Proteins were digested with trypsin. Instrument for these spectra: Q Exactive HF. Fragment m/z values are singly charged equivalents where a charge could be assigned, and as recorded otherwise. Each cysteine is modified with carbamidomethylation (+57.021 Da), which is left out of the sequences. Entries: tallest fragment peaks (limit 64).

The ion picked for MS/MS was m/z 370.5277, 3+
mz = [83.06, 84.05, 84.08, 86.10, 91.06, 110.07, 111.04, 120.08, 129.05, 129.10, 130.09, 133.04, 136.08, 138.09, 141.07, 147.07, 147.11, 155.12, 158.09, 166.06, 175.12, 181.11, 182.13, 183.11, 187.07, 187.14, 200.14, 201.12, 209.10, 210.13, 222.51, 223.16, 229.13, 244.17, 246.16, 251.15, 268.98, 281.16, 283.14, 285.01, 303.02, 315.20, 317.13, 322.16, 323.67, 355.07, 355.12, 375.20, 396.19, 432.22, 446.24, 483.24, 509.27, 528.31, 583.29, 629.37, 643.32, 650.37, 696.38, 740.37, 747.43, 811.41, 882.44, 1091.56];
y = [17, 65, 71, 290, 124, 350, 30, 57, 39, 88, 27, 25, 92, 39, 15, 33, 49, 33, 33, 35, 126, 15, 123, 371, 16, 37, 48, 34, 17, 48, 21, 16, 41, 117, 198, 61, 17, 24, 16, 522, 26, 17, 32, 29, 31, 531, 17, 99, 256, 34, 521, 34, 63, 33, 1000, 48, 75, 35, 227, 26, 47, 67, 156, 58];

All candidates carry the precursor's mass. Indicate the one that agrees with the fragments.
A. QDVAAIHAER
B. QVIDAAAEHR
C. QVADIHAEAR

(C)

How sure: confident, 99%
Peak annotations:
583.29  y5
446.24  y4
110.07  immonium H
86.10  immonium L/I
396.19  b4-H2O
696.38  y6
246.16  y2
882.44  y8
175.12  y1
375.20  y3
811.41  y7
84.05  immonium E-H2O
509.27  b5-H2O
251.15  int. IH
210.13  b2-H2O
200.14  a2
229.13  y2-NH3
158.09  y1-NH3
323.67  b6-H2O²⁺
281.16  b3-H2O
209.10  int. HA
283.14  y5-H2O²⁺
187.07  int. AD
223.16  int. IH-CO
181.11  int. HA-CO